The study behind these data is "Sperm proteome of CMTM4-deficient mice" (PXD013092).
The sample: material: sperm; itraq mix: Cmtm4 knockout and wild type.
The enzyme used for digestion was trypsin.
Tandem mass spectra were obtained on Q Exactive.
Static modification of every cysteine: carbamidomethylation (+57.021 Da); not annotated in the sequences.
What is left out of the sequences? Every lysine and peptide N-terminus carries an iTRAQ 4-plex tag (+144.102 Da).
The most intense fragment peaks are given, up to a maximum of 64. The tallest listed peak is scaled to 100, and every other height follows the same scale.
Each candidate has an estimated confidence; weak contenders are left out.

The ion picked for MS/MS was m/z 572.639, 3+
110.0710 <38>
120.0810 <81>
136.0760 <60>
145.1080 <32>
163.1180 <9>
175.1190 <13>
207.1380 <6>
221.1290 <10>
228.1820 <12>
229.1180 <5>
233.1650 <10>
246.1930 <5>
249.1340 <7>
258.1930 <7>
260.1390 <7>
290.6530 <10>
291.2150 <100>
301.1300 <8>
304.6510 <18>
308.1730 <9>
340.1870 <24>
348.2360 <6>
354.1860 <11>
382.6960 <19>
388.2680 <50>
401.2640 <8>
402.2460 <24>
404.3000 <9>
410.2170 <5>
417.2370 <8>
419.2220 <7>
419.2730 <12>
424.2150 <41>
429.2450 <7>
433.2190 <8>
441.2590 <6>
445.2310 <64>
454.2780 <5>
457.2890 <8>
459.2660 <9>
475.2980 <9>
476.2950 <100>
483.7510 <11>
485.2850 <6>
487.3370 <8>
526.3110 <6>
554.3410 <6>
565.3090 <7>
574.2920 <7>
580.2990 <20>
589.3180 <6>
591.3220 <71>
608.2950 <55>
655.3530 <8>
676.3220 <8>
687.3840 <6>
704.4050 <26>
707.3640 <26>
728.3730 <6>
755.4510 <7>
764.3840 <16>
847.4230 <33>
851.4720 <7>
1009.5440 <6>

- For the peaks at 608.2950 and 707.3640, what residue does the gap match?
  Measured gap 99.0690 versus residue mass 99.0684: a match to valine (V).

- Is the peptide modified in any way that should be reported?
  No, there is none to report.

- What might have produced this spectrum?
  1) YHYVGTFLDGQK [99%]

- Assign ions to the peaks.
  110.0710 [imm H] | 120.0810 [imm F] | 136.0760 [imm Y] | 145.1080 [tag ion] | 229.1180 [LD internal] | 291.2150 [y1] | 301.1300 [HY internal] | 304.6510 [b3++] | 308.1730 [b1] | 354.1860 [b4++] | 382.6960 [b5++] | 401.2640 [y2-H2O] | 402.2460 [y2-NH3] | 417.2370 [a2] | 419.2730 [y2] | 424.2150 [b6-H2O++] | 433.2190 [b6++] | 445.2310 [b2] | 459.2660 [y3-NH3] | 476.2950 [y3] | 574.2920 [y4-NH3] | 580.2990 [a3] | 591.3220 [y4] | 608.2950 [b3] | 687.3840 [y5-NH3] | 704.4050 [y5] | 707.3640 [b4] | 764.3840 [b5] | 847.4230 [b6-H2O] | 851.4720 [y6] | 1009.5440 [y8]